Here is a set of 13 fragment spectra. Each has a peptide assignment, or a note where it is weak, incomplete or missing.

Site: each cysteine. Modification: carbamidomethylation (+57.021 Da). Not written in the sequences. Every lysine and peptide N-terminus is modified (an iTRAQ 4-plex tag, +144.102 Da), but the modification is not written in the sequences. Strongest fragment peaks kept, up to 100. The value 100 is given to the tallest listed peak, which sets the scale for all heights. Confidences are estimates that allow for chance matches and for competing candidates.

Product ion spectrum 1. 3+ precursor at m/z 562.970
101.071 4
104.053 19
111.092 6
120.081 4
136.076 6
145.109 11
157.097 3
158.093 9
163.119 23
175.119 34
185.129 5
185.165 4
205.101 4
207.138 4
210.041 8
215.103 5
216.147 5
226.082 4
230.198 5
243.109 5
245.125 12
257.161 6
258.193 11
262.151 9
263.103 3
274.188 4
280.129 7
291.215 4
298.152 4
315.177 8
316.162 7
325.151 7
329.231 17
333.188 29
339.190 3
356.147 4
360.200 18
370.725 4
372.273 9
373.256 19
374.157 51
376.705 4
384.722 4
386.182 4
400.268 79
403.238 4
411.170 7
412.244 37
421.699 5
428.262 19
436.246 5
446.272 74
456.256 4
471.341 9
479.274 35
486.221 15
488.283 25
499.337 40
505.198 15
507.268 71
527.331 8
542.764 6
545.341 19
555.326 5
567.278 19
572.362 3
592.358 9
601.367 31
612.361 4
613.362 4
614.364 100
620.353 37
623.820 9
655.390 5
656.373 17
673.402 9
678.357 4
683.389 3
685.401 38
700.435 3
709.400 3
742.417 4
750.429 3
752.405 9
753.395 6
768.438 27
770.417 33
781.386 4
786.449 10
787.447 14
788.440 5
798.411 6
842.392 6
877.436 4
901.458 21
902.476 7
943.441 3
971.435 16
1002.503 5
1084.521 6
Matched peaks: none made
Best candidate: unknown

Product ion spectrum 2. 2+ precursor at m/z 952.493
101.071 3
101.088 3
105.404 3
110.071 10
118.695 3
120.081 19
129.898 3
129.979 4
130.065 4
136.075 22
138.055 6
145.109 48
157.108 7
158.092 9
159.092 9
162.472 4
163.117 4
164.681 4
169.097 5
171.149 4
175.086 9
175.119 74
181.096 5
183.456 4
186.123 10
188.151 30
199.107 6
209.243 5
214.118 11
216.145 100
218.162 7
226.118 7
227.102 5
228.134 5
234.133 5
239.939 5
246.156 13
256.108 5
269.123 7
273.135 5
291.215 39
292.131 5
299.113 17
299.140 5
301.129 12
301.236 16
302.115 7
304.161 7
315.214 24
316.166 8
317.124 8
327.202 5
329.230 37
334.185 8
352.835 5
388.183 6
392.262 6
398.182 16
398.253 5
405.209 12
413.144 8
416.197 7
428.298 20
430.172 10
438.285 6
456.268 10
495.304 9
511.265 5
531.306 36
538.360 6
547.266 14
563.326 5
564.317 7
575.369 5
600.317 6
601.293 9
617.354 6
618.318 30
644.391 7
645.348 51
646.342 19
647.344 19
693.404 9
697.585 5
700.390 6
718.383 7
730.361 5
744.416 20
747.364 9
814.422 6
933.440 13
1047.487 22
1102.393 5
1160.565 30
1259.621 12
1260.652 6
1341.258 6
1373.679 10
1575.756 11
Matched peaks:
175.119  y1 +R
304.161  y2 +E
405.209  y3 +T
618.318  y5 +NV
747.364  y6 +E
933.440  y7 +W
1047.487  y8 +N
1160.565  y9 +I
1373.679  y11 +NV
1575.756  y12 +W(ox)
216.145  b1 +A
329.230  b2 +I
531.306  b3 +W(ox)
645.348  b4 +N
744.416  b5 +V
157.108  y1-H2O
158.092  y1-NH3
388.183  y3-NH3
601.293  y5-NH3
188.151  a1
301.236  a2
617.354  a4
186.123  internal NV-CO
214.118  internal NV
228.134  internal IN
273.135  internal NW-CO
301.129  internal NW
316.166  internal IW(ox)
317.124  internal W(ox)N
327.202  internal NVI
430.172  internal NWE
159.092  imm(W)
145.109  whole tag
Best candidate: AIW(ox)NVINWENVTER
Confidence: probable, 90%
Could also be: nothing close
Explained intensity: 55% | Protein: Superoxide dismutase [Mn], mitochondrial (Sod2, P09671) | Residues: 203-216 | Residues the ladder does not order: N10-V11

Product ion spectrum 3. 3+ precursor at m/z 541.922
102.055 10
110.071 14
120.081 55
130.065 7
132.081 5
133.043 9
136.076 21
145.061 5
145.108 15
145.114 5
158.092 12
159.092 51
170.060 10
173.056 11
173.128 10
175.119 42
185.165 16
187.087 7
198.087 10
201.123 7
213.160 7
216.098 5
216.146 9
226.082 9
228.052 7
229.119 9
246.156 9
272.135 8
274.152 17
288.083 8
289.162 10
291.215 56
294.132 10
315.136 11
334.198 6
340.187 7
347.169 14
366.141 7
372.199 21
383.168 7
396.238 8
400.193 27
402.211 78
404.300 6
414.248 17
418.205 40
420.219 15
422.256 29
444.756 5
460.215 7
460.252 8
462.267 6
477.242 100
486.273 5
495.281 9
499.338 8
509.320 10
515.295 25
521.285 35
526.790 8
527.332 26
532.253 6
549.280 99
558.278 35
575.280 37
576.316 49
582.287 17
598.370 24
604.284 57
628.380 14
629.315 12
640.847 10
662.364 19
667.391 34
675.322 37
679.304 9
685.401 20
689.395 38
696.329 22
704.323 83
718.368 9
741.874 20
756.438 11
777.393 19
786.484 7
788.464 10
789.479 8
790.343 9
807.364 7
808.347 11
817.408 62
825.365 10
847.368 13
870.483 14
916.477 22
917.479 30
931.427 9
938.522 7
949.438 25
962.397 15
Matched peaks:
175.119  y1 +R
289.162  y2 +N
418.205  y3 +T(fo)
604.284  y4 +W
675.322  y5 +A
790.343  y6 +D
847.368  y7 +G
962.397  y8 +D
274.152  b1 +E
402.211  b2 +Q
549.280  b3 +F
662.364  b4 +L
777.393  b5 +D
949.438  b7 +GD
158.092  y1-NH3
272.135  y2-NH3
400.193  y3-H2O
294.132  y4-NH3²⁺
532.253  b3-NH3
931.427  b7-H2O
246.156  a1
521.285  a3
288.083  internal DGD
102.055  imm(E)
120.081  imm(F)
159.092  imm(W)
145.108  whole tag
Best candidate: EQFLDGDAWT(fo)NR
Confidence: probable, 90%
Could also be: nothing close
Explained intensity: 37% | Protein: Calreticulin (Calr, P14211) | Residues: 25-36 | Residues the ladder does not order: none

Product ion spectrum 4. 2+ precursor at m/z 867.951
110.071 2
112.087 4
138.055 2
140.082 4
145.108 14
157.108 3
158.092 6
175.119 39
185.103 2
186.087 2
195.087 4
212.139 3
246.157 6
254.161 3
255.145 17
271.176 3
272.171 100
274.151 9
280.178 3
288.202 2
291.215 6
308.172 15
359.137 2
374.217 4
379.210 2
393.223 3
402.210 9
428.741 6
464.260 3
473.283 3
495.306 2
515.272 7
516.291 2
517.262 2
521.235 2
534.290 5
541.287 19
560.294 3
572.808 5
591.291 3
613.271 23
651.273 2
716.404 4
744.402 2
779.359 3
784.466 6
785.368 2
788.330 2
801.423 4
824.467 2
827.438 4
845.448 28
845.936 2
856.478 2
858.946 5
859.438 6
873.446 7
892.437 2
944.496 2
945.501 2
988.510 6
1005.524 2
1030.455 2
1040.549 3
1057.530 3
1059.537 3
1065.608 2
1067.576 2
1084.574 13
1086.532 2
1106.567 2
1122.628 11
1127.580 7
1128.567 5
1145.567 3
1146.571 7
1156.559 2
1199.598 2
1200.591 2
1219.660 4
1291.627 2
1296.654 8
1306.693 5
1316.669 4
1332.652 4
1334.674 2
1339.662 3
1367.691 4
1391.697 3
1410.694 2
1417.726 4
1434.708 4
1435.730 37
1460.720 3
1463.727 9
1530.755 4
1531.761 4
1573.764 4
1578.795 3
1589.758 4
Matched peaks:
175.119  y1 +R
272.171  y2 +P
1065.608  y9
1122.628  y10 +G
308.172  b1 +Y
379.210  b2 +A
613.271  b4 +PD(na)
517.262  b8²⁺
1334.674  b11 +TLS
1463.727  b12 +E
157.108  y1-H2O
158.092  y1-NH3
254.161  y2-H2O
255.145  y2-NH3
1339.662  y12-NH3
1410.694  y13-NH3
1316.669  b11-H2O
280.178  a1
1306.693  a11
1435.730  a12
858.946  parent-H2O²⁺
859.438  parent-NH3²⁺
110.071  imm(H)
112.087  imm(R-NH3)
145.108  whole tag
Best candidate: YAPDGHLITLSEPR + a sodium ion in place of a proton (+21.982 Da) (site open)
Confidence: probable, 90%
Could also be: nothing close

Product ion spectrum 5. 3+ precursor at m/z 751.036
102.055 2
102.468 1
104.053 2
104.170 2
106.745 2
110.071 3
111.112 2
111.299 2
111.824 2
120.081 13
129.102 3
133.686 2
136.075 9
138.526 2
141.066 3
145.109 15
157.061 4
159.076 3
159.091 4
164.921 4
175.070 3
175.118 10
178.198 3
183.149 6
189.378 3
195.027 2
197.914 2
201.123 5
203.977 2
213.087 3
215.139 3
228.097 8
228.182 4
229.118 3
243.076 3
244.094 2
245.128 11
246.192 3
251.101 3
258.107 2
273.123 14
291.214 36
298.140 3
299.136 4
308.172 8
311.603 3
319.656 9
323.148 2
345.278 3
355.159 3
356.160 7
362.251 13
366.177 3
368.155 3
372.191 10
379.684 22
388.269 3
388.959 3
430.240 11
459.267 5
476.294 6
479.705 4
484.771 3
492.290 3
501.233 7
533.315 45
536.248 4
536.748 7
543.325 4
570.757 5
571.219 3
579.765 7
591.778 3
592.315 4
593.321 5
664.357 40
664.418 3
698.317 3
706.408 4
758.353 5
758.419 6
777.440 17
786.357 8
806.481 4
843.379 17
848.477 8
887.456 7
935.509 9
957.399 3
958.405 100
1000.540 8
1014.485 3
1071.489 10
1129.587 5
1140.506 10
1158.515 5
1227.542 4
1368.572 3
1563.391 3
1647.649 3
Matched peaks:
291.214  y1 +K
362.251  y2 +A
476.294  y3 +N
533.315  y4 +G
664.357  y5 +M
777.440  y6 +I
848.477  y7 +A
935.509  y8 +S
308.172  b1 +Y
786.357  b5
843.379  b6 +G
958.405  b7 +D
1071.489  b8 +L
1158.515  b9 +S
459.267  y3-NH3
1140.506  b9-H2O
1227.542  b10-H2O
141.066  internal SA-H2O
157.061  internal SS-H2O
159.076  internal SA
175.070  internal SS
201.123  internal LS
229.118  internal DL
104.053  imm(M)
120.081  imm(F)
136.075  imm(Y)
145.109  whole tag
Best candidate: YFD(-h2o)SFGDLSSASAIMGNAK
Confidence: uncertain, 45%
Could also be: YFDS(-h2o)FGDLSSASAIMGNAK (uncertain, 40%); something unlisted (outside chance, 15%)
These differ only in where the modification sits.

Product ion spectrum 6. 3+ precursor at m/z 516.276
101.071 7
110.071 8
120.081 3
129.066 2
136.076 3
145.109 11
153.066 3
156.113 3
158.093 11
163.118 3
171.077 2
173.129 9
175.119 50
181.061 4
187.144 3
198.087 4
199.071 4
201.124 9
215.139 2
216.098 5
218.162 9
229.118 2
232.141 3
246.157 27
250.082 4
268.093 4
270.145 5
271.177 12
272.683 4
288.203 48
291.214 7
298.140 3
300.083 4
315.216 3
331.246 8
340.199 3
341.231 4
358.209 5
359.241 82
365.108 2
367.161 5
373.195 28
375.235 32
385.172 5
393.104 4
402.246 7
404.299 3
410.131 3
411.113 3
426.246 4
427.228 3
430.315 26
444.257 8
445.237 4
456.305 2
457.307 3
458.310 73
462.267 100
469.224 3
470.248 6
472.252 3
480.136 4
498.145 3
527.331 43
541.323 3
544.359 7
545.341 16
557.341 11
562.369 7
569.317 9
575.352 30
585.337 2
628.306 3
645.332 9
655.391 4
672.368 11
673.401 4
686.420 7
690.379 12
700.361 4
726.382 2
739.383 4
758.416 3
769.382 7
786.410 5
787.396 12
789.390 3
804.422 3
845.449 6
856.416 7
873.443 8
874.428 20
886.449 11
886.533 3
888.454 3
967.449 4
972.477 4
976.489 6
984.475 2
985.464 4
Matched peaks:
175.119  y1 +R
288.203  y2 +L
375.235  y3 +S
462.267  y4 +S
575.352  y5 +L
690.379  y6 +D
787.396  y7 +N(-nh3)
874.428  y8 +S
246.157  b1 +T
359.241  b2 +L
458.310  b3 +V
545.341  b4 +S
673.401  b5 +Q
972.477  b8 +SN(-nh3)D
158.093  y1-NH3
271.177  y2-NH3
358.209  y3-NH3
444.257  y4-H2O
445.237  y4-NH3
557.341  y5-H2O
672.368  y6-H2O
769.382  y7-H2O
856.416  y8-H2O
984.475  y9-H2O
985.464  y9-NH3
341.231  b2-H2O
527.331  b4-H2O
655.391  b5-H2O
218.162  a1
331.246  a2
430.315  a3
173.129  internal LS-CO
198.087  internal SQ-H2O
201.124  internal LS
216.098  internal SQ
229.118  internal DL
300.083  internal SN(-nh3)D
101.071  imm(Q)
145.109  whole tag
Best candidate: TLVSQSN(-nh3)DLSSLR
Confidence: uncertain, 55%
Could also be: something unlisted (uncertain, 45%)

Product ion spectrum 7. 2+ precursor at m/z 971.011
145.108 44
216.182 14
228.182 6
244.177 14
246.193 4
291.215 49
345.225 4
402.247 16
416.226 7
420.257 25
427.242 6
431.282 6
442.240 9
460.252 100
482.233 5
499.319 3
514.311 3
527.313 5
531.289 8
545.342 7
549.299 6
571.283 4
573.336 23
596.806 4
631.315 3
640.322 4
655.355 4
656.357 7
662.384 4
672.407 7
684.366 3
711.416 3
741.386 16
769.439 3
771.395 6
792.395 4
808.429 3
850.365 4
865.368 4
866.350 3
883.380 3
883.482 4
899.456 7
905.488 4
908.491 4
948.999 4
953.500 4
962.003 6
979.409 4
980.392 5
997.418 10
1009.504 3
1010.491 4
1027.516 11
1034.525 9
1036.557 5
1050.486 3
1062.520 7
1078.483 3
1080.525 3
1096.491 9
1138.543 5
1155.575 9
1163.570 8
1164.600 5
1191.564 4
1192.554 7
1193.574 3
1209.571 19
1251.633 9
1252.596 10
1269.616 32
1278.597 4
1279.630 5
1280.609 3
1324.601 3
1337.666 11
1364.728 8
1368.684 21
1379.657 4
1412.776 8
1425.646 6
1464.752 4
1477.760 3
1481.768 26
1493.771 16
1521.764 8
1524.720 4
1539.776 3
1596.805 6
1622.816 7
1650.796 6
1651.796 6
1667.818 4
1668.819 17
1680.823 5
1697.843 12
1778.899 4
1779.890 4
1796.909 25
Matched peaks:
291.215  y1 +K
420.257  y2 +E
571.283  y3 +E(na)
684.366  y4 +L
771.395  y5 +S
899.456  y6 +Q
1027.516  y7 +Q
1155.575  y8 +Q
1269.616  y9 +N
1368.684  y10 +V
1481.768  y11 +L
741.386  y11²⁺
1596.805  y12 +D
1697.843  y13 +T
244.177  b1 +V
345.225  b2 +T
460.252  b3 +D
573.336  b4 +L
672.407  b5 +V
1521.764  b12
1650.796  b13 +E
402.247  y2-H2O
1009.504  y7-H2O
1010.491  y7-NH3
1138.543  y8-NH3
1252.596  y9-NH3
1464.752  y11-NH3
1680.823  y13-NH3
442.240  b3-H2O
216.182  a1
545.342  a4
1493.771  a12
1622.816  a13
962.003  parent-H2O²⁺
145.108  whole tag
1651.796  b13 isotope
Best candidate: VTDLVNQQQSLEEK with a sodium ion in place of a proton (+21.982 Da); the site is not settled
Confidence: probable, 90%
Could also be: nothing close
Protein: Outer dense fiber protein 2 (Odf2, A3KGV1) | Residues: 469-482

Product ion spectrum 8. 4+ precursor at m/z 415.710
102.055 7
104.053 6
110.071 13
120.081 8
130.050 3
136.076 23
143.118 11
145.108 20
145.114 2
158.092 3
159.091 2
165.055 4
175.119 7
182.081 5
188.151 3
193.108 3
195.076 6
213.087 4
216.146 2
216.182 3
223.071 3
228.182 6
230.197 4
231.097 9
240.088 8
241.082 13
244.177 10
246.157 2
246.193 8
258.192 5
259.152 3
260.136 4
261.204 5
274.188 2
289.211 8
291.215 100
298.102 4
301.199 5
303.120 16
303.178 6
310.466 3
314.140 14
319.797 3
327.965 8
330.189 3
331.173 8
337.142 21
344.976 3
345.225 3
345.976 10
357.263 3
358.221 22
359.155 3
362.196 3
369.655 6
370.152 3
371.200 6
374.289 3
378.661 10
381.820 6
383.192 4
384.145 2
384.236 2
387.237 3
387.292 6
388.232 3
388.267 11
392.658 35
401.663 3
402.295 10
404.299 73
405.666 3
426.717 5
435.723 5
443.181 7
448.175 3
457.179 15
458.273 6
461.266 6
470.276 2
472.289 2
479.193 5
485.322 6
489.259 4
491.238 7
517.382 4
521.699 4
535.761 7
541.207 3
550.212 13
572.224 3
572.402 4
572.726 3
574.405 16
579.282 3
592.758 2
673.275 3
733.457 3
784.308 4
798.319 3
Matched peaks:
291.215  y1 +K
404.299  y2 +L
517.382  y3 +L
574.405  y4 +G
371.200  y5²⁺ +E(ca)
435.723  y6²⁺ +E
535.761  y8²⁺ +AE
244.177  b1 +V
358.221  b2 +N
489.259  b3 +M
274.188  y1-NH3
362.196  y5-H2O²⁺
426.717  y6-H2O²⁺
491.238  y7-H2O²⁺
216.182  a1
461.266  a3
102.055  imm(E)
104.053  imm(M)
145.108  whole tag
Best candidate: VNMTAEEEGLLK + a calcium ion in place of two protons (+37.947 Da) (site open)
Confidence: probable, 90%
Could also be: nothing close
Protein: L-lactate dehydrogenase C chain (Ldhc, P00342) | Residues: 306-317

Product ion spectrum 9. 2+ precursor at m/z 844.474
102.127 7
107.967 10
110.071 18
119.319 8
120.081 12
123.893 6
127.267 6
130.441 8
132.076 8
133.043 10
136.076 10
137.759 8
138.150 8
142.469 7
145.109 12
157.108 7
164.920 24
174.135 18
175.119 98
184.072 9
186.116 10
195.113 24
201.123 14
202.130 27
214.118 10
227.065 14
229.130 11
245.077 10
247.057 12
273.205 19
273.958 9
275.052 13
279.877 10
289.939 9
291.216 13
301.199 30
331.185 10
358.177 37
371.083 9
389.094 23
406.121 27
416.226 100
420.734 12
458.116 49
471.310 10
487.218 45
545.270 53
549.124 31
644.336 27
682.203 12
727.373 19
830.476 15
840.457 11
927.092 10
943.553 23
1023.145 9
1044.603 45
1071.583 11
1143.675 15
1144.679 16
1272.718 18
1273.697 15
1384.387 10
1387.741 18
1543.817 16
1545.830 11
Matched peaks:
175.119  y1 +R
830.476  y7
943.553  y8 +I
1044.603  y9 +T
1143.675  y10 +V
1272.718  y11 +E
1387.741  y12 +D
202.130  b1 +G
301.199  b2 +V
416.226  b3 +D
545.270  b4 +E
644.336  b5 +V
1071.583  b9
157.108  y1-H2O
727.373  b6-H2O
840.457  b7-H2O
174.135  a1
273.205  a2
201.123  internal VT
214.118  internal VN
227.065  internal DE-H2O
245.077  internal DE
145.109  whole tag
1144.679  y10 isotope
Best candidate: GVDEVTIVNILTN(deam)R
Confidence: secure, 98%
Could also be: nothing close
Explained intensity: 51% | Protein: Annexin A2 (Anxa2, P07356) | Residues: 50-63 | Residues the ladder does not order: V8-N9, I10-N13

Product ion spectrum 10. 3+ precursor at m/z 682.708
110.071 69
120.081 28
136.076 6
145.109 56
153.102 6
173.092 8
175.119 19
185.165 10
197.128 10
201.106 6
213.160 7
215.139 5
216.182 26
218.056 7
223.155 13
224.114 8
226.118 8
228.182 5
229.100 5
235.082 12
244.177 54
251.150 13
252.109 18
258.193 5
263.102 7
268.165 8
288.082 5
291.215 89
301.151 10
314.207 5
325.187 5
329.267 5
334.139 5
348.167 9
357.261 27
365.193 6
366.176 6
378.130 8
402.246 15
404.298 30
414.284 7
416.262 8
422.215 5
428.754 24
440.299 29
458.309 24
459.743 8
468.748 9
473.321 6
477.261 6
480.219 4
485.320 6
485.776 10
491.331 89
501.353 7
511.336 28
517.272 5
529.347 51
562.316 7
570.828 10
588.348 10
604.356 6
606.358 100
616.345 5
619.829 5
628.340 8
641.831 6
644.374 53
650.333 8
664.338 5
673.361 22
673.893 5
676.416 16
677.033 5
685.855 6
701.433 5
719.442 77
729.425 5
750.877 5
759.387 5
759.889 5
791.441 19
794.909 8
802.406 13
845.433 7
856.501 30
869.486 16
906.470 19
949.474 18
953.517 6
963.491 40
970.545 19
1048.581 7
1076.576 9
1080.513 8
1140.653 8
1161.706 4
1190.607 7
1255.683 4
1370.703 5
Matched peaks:
291.215  y1 +K
404.298  y2 +L
491.331  y3 +S
606.358  y4 +D
719.442  y5 +L
856.501  y6 +H
428.754  y6²⁺
970.545  y7 +N
485.776  y7²⁺
1140.653  y9 +GL
570.828  y9²⁺
1255.683  y10 +D
628.340  y10²⁺
1370.703  y11 +N(deam)
685.855  y11²⁺
759.387  y12²⁺ +F
794.909  y13²⁺ +A
845.433  y14²⁺ +T
244.177  b1 +V
357.261  b2 +I
458.309  b3 +T
529.347  b4 +A
676.416  b5 +F
791.441  b6 +N(deam)
906.470  b7 +D
963.491  b8 +G
1076.576  b9 +L
1190.607  b10 +N
664.338  b11²⁺ +H
473.321  y3-H2O
588.348  y4-H2O
701.433  y5-H2O
953.517  y7-NH3
477.261  y7-NH3²⁺
562.316  y9-NH3²⁺
619.829  y10-NH3²⁺
750.877  y12-NH3²⁺
440.299  b3-H2O
511.336  b4-H2O
216.182  a1
329.267  a2
501.353  a4
1048.581  a9
677.033  parent-NH3³⁺
173.092  internal TA
197.128  internal IT-H2O
215.139  internal IT
223.155  internal HL-CO
224.114  internal NH-CO
251.150  internal HL
252.109  internal NH
263.102  internal FN(deam)
288.082  internal N(deam)DG
334.139  internal AFN(deam)
365.193  internal LNH
366.176  internal HLD
378.130  internal FN(deam)D
422.215  internal GLNH
480.219  internal NHLD
110.071  imm(H)
120.081  imm(F)
145.109  whole tag
759.889  y12²⁺ isotope
Best candidate: VITAFN(deam)DGLNHLDSLK
Confidence: secure, 99%
Could also be: nothing close
Explained intensity: 78% | Residues the ladder does not order: none

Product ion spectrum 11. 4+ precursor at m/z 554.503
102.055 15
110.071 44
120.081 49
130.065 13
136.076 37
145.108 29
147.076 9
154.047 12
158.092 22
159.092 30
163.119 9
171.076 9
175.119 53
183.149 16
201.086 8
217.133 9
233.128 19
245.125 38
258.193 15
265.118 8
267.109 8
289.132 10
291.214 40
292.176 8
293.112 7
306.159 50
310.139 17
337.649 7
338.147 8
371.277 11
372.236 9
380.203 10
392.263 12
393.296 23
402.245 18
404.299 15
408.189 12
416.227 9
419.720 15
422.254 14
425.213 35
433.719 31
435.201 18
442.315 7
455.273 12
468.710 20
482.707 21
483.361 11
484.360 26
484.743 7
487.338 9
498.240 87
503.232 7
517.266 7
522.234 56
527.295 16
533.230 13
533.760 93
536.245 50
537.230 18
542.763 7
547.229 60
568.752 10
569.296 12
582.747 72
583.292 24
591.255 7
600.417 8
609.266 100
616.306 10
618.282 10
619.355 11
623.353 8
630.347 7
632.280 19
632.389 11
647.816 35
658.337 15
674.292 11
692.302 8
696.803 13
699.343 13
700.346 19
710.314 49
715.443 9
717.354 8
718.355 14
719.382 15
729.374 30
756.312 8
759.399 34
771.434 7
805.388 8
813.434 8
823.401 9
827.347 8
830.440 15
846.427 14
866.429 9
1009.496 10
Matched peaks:
175.119  y1 +R
306.159  y2 +M
435.201  y3 +E
522.234  y4 +S
609.266  y5 +S
710.314  y6 +T
823.401  y7 +L
258.193  b1 +I
756.312  b5
827.347  b6 +A
482.707  b7²⁺ +H
547.229  b8²⁺ +E
582.747  b9²⁺ +A
632.280  b10²⁺ +V
696.803  b11²⁺ +E
158.092  y1-NH3
289.132  y2-NH3
591.255  y5-H2O
692.302  y6-H2O
805.388  y7-H2O
527.295  b4-H3PO4
658.337  b5-H3PO4
729.374  b6-H3PO4
866.429  b7-H3PO4
433.719  b7-H3PO4²⁺
498.240  b8-H3PO4²⁺
533.760  b9-H3PO4²⁺
583.292  b10-H3PO4²⁺
647.816  b11-H3PO4²⁺
201.086  internal EA
267.109  internal HE
338.147  internal AHE
102.055  imm(E)
110.071  imm(H)
145.108  whole tag
Best candidate: IAS(ph)EMAHEAVELTSSEMR
Confidence: probable, 95%
Could also be: nothing close
Explained intensity: 52% | Residues the ladder does not order: A2-M5

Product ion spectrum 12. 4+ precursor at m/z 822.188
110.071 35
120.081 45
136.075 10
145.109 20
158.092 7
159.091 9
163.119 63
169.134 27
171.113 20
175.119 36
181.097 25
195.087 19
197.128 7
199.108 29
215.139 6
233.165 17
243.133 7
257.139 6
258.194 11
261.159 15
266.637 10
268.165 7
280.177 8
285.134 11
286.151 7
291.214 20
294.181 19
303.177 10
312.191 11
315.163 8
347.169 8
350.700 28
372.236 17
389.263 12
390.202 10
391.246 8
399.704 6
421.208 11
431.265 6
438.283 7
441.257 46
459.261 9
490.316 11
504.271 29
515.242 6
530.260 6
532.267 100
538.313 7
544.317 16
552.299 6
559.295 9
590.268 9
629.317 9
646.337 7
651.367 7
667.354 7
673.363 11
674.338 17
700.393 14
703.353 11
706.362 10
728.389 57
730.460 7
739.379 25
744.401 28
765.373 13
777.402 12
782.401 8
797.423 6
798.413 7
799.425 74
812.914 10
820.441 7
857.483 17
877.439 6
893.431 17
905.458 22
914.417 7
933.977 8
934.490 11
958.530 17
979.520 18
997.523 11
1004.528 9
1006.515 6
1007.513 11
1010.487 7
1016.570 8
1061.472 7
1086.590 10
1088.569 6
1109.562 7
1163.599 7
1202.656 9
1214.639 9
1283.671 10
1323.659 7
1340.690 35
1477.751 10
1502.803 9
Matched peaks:
175.119  y1 +R
303.177  y2 +Q
559.295  y6
706.362  y7 +F
777.402  y8 +A
905.458  y10 +GA
1004.528  y11 +V
552.299  b4
651.367  b5 +V
798.413  b6 +M(ox)
399.704  b6²⁺
1010.487  b8 +PD
158.092  y1-NH3
286.151  y2-NH3
728.389  y15-NH3²⁺
877.439  b7-H2O
347.169  internal GAAF
110.071  imm(H)
120.081  imm(F)
145.109  whole tag
Best candidate: NHGVVM(ox)PDANKENTLNQLVGAAFGAAGQR at M+2
Confidence: favoured, 65%
Could also be: NHGVVM(ox)PDANKEN(deam)TLNQLVGAAFGAAGQR at M+1 (outside chance, 5%); NHGVVM(ox)PDANKENTLN(deam)QLVGAAFGAAGQR at M+1 (outside chance, 5%); something unlisted (outside chance, 25%)
The extra dalton could be deamidation or an isotope peak.

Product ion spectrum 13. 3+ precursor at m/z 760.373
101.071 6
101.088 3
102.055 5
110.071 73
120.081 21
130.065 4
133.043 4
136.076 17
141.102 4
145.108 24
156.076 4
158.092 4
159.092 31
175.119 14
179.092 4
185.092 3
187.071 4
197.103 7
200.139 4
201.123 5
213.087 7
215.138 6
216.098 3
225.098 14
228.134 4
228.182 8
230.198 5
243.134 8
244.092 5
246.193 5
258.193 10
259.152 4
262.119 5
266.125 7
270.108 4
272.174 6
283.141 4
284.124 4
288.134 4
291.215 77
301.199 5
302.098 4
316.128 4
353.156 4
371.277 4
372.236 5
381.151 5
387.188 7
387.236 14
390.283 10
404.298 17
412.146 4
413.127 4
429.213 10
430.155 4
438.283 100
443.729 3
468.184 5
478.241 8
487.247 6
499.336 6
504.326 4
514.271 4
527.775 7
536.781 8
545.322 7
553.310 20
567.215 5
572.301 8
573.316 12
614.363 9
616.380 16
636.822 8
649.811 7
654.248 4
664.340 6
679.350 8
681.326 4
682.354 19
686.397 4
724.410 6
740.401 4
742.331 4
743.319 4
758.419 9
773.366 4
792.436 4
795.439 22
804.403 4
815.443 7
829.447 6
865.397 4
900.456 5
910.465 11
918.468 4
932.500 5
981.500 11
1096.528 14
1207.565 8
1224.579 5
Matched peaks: none made
Best candidate: not identified

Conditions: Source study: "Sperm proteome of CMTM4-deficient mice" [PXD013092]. The sample was prepared from Mus musculus. The proteins had been digested by trypsin. The mass spectrometer used for acquisition was Q Exactive.